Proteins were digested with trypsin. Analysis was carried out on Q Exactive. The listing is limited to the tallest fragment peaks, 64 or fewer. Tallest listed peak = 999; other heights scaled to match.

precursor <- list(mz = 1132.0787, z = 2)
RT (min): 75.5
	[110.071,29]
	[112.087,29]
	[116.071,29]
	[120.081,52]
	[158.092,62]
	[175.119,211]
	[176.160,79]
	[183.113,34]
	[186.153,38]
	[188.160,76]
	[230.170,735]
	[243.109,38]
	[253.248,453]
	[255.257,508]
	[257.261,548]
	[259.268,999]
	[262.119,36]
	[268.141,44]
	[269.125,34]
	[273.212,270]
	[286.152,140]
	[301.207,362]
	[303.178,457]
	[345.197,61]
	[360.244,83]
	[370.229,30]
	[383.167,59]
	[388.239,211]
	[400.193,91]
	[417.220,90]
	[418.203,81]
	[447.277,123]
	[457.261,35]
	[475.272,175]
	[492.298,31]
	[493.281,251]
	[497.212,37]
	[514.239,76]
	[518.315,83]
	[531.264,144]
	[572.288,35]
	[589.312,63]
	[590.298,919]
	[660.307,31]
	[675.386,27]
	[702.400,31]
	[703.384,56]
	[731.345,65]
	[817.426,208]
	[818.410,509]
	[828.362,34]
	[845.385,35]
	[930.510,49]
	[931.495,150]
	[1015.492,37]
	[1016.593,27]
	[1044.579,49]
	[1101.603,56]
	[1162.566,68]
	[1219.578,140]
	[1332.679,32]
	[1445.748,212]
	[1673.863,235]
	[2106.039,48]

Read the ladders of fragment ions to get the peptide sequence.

Neutral mass 2262.143 Da (precursor m/z 1132.0787, 2+).

Starting from water plus a proton (19.018), the y series reads from the C-terminus:
y1 175.119: +156.101 = R
y2 303.178: +128.059 = Q
y3 417.220: +114.042 = N
y4 531.264: +114.044 = N
y5 660.307: +129.043 = E
y6 731.345: +71.038 = A
y7 845.385: +114.040 = N
y9 1015.492: +170.107 = a mass that would fit A + V, or G + L/I
y10 1162.566: +147.074 = F
y11 1219.578: +57.012 = G
y13 1445.748: +226.170 = a gap consistent with L/I + L/I
y15 1673.863: +228.115 = a mass that would fit D + L/I, or E + V
From: last y ion; to: whole peptide (MH+); difference: 589.29 = an unread stretch

Reading the b ions from the N-terminus, with a proton (1.007) as the start:
b1 301.207: +300.200 = A with the terminal +229.16
b2 388.239: +87.032 = S
b3 475.272: +87.033 = S
b4 590.298: +115.026 = a gap consistent with D
b5 703.384: +113.086 = L/I
b6 818.410: +115.026 = D
b7 931.495: +113.085 = L/I
b8 1044.579: +113.084 = L/I
b9 1101.603: +57.024 = G

Together the steps give (tmt)-ASS<115.026>LDLLGF<170.107>NAENNQR, with each open stretch written as its mass. L is written for L/I.

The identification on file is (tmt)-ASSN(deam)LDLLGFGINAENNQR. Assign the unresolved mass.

115.026: N(deam), 115.027 by calculation
170.107: GI, 170.106 by calculation
Calculated mass 2262.144 Da; observed 2262.143 Da.

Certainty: 0.99
Peaks accounted for:
y1 175.119
y2 303.178
y3 417.220
y4 531.264
y5 660.307
y6 731.345
y7 845.385
y9 1015.492
y10 1162.566
y11 1219.578
y13 1445.748
y15 1673.863
b1 301.207
b2 388.239
b3 475.272
b4 590.298
b5 703.384
b6 818.410
b7 931.495
b8 1044.579
b9 1101.603
y1-NH3 158.092
y2-NH3 286.152
y3-NH3 400.193
y4-NH3 514.239
y7-NH3 828.362
b2-H2O 370.229
b3-H2O 457.261
b4-H2O 572.288
a1 273.212
a2 360.244
a3 447.277
a5 675.386
int NQ 243.109
int GFG 262.119
imm. R-NH3 112.087
imm. F 120.081
whole tag 230.170